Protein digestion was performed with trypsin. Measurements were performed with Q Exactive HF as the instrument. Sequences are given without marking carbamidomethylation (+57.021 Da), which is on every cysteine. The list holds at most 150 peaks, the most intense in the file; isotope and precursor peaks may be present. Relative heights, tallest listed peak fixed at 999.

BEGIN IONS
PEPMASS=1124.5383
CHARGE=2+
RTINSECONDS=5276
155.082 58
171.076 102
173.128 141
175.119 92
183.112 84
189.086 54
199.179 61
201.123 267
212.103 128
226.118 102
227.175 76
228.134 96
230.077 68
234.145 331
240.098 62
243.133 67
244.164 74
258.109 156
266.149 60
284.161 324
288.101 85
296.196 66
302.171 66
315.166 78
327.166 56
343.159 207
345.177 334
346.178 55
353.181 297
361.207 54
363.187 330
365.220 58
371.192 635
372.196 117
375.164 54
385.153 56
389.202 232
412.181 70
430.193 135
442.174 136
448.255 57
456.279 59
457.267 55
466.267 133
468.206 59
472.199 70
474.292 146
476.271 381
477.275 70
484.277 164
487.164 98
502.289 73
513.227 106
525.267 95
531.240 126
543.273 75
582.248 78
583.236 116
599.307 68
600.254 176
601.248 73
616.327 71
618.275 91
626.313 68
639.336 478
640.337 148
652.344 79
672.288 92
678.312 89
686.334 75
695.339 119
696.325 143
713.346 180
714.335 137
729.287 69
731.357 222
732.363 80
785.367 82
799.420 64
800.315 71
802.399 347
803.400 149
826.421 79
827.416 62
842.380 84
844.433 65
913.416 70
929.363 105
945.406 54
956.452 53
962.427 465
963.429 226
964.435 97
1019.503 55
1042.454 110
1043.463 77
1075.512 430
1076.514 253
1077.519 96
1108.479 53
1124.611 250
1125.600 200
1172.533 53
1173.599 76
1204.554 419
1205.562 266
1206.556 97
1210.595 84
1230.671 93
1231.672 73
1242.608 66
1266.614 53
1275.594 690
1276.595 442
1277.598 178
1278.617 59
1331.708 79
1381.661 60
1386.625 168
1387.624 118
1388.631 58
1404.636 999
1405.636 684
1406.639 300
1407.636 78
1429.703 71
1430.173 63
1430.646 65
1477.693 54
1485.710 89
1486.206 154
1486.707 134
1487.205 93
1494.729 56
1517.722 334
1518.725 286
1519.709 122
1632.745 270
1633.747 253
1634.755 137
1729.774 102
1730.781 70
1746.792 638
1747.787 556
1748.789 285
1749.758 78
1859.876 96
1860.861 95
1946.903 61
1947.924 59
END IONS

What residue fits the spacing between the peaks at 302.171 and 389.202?
The step is 87.031; serine (S) has residue mass 87.032 and matches it.

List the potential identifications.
{"ISTSINDIEAELCYYIESK": "99%"}

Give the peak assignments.
234.145 (y2), 363.187 (y3), 476.271 (y4), 639.336 (y5), 802.399 (y6), 962.427 (y7), 1075.512 (y8), 1204.554 (y9), 1275.594 (y10), 1404.636 (y11), 1517.722 (y12), 1632.745 (y13), 1746.792 (y14), 1859.876 (y15), 1946.903 (y16), 201.123 (b2), 302.171 (b3), 389.202 (b4), 502.289 (b5), 616.327 (b6), 731.357 (b7), 844.433 (b8), 345.177 (y3-H2O), 785.367 (y6-NH3), 945.406 (y7-NH3), 1386.625 (y11-H2O), 1729.774 (y14-NH3), 183.112 (b2-H2O), 284.161 (b3-H2O), 371.192 (b4-H2O), 484.277 (b5-H2O), 599.307 (b6-NH3), 713.346 (b7-H2O), 714.335 (b7-NH3), 956.452 (b9-NH3), 173.128 (a2), 361.207 (a4), 474.292 (a5), 171.076 (int(ST-H2O)), 189.086 (int(ST)), 228.134 (int(IN)), 230.077 (int(ND)), 243.133 (int(IE)), 315.166 (int(SIN)), 343.159 (int(IND)), 430.193 (int(SIND)), 487.164 (int(CYY)), 346.178 (y3-H2O iso1), 372.196 (b4-H2O iso1), 477.275 (y4 iso1), 640.337 (y5 iso1), 732.363 (b7 iso1), 803.400 (y6 iso1), 963.429 (y7 iso1), 964.435 (y7 iso2), 1076.514 (y8 iso1), 1077.519 (y8 iso2), 1205.562 (y9 iso1), 1206.556 (y9 iso2), 1276.595 (y10 iso1), 1277.598 (y10 iso2), 1387.624 (y11-H2O iso1), 1388.631 (y11-H2O iso2), 1405.636 (y11 iso1), 1406.639 (y11 iso2), 1407.636 (y11 iso3), 1518.725 (y12 iso1), 1633.747 (y13 iso1), 1634.755 (y13 iso2), 1730.781 (y14-NH3 iso1), 1747.787 (y14 iso1), 1748.789 (y14 iso2)

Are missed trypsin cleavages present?
Count: 0.